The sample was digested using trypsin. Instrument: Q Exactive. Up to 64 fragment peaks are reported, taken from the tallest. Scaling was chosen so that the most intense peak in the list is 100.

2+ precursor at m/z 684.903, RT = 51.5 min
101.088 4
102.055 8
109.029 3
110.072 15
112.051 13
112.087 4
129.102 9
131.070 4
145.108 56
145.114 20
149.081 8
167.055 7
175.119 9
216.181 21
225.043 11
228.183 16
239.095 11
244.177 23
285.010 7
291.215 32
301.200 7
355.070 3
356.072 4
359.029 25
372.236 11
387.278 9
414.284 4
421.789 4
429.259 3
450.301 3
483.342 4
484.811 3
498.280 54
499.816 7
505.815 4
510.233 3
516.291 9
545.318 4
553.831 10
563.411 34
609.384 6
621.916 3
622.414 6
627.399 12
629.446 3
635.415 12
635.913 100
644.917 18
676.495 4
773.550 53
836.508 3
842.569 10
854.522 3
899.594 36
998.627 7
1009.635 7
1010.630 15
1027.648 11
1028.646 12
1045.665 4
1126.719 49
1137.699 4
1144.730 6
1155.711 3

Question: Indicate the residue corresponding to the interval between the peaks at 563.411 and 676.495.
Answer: The observed gap, 113.084, agrees with the residue mass of leucine or isoleucine (L/I), 113.084.

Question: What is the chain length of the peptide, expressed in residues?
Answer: Number of residues: 8.

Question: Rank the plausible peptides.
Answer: (itraq4)-VQGS(ph)PLK(itraq4)K(itraq4)
Probability correct: 0.99

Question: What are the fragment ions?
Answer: 635.91 prec-H3PO4^2+, 145.11 intact tag, 498.28 b4-H3PO4, 773.55 y4, 899.59 y6-H3PO4, 563.41 y2, 291.22 y1, 244.18 b1, 216.18 a1, 1028.65 y7-H3PO4 M+1, 1027.65 y7-H3PO4, 372.24 b2, 842.57 y5-H3PO4, 387.28 y4^2+, 483.34 int PLK(itraq4), 676.50 y3, 421.79 y5-H3PO4^2+, 450.30 y6-H3PO4^2+, 429.26 b3